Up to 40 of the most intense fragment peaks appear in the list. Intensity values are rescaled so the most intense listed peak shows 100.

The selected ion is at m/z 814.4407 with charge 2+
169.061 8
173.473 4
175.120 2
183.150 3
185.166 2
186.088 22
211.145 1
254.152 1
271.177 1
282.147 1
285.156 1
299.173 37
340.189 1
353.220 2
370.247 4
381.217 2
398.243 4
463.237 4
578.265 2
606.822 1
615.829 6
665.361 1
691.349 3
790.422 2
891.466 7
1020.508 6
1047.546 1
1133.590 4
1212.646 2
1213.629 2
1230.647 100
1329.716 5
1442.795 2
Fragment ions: -
Best candidate: unknown
Precursor neutral mass: 1626.867 Da

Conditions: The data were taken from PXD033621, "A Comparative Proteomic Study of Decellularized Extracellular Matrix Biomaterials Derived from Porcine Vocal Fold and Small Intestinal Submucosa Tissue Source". The biological source of the sample is Sus scrofa. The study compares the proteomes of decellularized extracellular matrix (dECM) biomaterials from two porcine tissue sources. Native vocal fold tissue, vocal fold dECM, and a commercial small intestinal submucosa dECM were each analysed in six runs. Vocal fold dECM made by NaCl lysis, nuclease and isopropanol washes, then cryomilling. Lysates run as a single stacking gel band, reduced with DTT, alkylated with iodoacetic acid, trypsin digested. Nano-LC C18 3 h gradient, Orbitrap Fusion, HCD top speed. The sample: material: vocal fold; treatment: decellularized. Cleavage enzyme: trypsin. Spectrometer: Orbitrap Fusion.